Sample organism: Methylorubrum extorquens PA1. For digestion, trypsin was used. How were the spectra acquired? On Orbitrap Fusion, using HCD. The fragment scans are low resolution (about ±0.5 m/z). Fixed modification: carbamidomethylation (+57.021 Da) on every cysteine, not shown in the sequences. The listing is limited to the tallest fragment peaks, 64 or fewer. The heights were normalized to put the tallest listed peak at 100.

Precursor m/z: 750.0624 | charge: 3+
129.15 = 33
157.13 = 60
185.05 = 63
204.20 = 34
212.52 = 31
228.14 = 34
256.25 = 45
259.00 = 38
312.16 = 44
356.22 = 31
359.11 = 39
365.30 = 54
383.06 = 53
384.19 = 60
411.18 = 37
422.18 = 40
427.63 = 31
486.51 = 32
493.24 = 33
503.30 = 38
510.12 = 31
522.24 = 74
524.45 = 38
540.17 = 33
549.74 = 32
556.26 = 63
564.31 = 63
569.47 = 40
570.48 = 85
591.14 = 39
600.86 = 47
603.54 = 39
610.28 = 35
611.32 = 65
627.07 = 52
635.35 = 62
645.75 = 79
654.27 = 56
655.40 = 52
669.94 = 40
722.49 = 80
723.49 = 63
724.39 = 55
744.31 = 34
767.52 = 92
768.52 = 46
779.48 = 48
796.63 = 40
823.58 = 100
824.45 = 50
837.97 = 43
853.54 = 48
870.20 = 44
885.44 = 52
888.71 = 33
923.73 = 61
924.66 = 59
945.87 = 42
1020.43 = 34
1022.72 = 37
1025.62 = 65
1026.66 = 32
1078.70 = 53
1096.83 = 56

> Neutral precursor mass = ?
2247.165 Da, calculated as (m/z − 1.00728) × 3.

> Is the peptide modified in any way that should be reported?
Negative.

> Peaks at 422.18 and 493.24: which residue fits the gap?
Subtraction gives 71.06, which matches the residue mass of alanine (A) (71.04).

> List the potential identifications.
ALLEEVGTEPLATTTSAAAFAGK - 0.99

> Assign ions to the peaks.
y2	204.20
y4	422.18
y5	493.24
y6	564.31
y7	635.35
y8	722.49
y9	823.58
y11	1025.62
y12	1096.83
b5	556.26
a2	157.13
precursor-H2O(3+)	744.31
y9 M+1	824.45
y11 M+1	1026.66

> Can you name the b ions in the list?
b5.

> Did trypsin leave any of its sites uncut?
Missed cleavages: none.